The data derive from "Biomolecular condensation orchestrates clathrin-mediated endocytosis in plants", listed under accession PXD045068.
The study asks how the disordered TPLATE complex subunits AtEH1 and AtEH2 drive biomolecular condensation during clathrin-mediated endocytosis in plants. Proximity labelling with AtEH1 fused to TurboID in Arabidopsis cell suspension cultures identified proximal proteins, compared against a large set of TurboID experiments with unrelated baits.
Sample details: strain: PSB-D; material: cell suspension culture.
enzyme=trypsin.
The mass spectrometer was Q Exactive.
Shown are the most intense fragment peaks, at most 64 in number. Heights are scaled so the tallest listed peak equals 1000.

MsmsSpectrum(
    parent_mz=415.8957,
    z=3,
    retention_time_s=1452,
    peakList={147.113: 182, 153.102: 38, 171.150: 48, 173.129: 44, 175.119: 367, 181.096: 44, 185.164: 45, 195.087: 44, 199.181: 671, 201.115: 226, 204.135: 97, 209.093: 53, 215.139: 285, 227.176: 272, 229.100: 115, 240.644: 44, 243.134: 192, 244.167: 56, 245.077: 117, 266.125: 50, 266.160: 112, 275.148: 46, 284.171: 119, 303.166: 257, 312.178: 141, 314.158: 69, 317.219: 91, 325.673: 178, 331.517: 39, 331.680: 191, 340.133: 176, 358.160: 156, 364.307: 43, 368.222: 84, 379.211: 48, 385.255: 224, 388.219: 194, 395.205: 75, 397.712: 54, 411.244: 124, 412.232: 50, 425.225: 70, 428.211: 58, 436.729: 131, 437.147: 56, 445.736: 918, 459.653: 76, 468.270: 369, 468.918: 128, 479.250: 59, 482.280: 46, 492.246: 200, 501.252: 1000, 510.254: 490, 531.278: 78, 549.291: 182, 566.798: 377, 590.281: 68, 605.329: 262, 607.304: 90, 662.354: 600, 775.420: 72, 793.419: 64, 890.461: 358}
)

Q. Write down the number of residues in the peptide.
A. Length: 11 residues.

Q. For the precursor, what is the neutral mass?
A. Applying (m/z − 1.00728) × 3 yields 1244.665 Da.

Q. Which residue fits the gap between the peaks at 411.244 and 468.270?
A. The distance between the peaks is 57.026, which fits the residue mass of glycine (G), 57.021.

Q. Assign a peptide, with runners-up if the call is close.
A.
  ILEDIGHGVHR 0.99

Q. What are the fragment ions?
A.
175.119	y1
195.087	internal GH
199.181	a2
215.139	internal LE-CO
227.176	b2
243.134	internal LE
245.077	internal ED
303.166	y5 2+
312.178	y2
331.680	y6 2+
358.160	internal LED
388.219	y7 2+
411.244	y3
436.729	y8-H2O 2+
445.736	y8 2+
468.270	y4
501.252	y9-H2O 2+
510.254	y9 2+
566.798	y10 2+
605.329	y5
662.354	y6
775.420	y7
890.461	y8

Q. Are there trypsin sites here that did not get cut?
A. No, none.